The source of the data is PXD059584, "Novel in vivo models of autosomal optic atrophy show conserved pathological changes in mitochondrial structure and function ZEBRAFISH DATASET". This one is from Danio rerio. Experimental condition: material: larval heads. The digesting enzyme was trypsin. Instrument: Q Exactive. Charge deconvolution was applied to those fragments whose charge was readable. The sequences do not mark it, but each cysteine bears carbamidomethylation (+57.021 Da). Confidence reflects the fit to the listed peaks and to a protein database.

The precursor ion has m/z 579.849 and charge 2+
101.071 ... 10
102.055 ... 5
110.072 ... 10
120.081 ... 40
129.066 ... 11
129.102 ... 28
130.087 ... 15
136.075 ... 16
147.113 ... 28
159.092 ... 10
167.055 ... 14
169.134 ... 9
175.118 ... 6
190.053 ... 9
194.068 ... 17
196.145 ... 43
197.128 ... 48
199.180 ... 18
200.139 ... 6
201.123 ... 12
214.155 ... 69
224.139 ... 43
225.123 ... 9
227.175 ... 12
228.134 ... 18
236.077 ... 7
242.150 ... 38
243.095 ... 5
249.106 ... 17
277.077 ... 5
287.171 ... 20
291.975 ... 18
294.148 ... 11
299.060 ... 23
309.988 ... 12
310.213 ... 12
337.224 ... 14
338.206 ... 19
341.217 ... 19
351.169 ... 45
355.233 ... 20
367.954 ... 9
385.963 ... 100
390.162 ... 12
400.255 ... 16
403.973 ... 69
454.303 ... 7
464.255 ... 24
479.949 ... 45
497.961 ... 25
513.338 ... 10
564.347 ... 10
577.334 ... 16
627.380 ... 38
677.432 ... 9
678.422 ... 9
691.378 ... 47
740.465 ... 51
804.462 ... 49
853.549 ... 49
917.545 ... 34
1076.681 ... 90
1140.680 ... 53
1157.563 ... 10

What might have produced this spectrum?
  QLIINLLGM[Oxidation]K (confidence 99%)

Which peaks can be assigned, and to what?
147.11 [y1] | 294.15 [y2] | 351.17 [y3] | 464.26 [y4] | 577.33 [y5] | 691.38 [y6] | 804.46 [y7] | 917.55 [y8] | 242.15 [b2] | 355.23 [b3] | 129.10 [y1-H2O] | 130.09 [y1-NH3] | 287.17 [y3-CH4SO] | 400.26 [y4-CH4SO] | 513.34 [y5-CH4SO] | 627.38 [y6-CH4SO] | 740.47 [y7-CH4SO] | 853.55 [y8-CH4SO] | 224.14 [b2-H2O] | 225.12 [b2-NH3] | 337.22 [b3-H2O] | 338.21 [b3-NH3] | 564.35 [b5-H2O] | 677.43 [b6-H2O] | 678.42 [b6-NH3] | 101.07 [a1] | 214.16 [a2] | 341.22 [int. IIN] | 454.30 [int. LIIN]

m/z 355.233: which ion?
The peak at m/z 355.233 belongs to b3, i.e. the first 3 residues (QLI), charge 1+.

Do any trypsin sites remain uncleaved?
Zero.